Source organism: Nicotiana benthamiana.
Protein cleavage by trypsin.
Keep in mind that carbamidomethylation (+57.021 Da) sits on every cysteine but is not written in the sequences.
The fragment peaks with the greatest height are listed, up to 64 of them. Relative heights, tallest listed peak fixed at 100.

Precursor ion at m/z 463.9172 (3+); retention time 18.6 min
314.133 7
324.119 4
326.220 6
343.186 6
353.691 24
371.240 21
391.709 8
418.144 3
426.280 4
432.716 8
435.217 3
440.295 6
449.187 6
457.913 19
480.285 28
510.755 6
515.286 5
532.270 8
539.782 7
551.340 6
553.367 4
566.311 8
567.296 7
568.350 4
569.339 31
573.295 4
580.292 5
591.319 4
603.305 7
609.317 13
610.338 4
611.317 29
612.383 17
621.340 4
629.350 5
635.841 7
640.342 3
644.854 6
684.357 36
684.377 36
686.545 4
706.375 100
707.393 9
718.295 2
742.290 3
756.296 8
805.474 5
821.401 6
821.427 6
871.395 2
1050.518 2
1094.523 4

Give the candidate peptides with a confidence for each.
TRIPTDPEGYIK
Confidence: 99%

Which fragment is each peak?
314.133 → internal PTD
353.691 → y6++
371.240 → b3
457.913 → precursor-H2O+++
480.285 → y4
569.339 → b5
591.319 → y5-H2O
609.317 → y5
635.841 → y11-H2O++
644.854 → y11++
706.375 → y6
821.401 → y7

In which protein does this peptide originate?
Nucleolin 1 isoform X1 (LOC104227888, A0A1U7WV45, Nicotiana sylvestris), residues 497 to 508 (other genes whose proteins hold it: 3).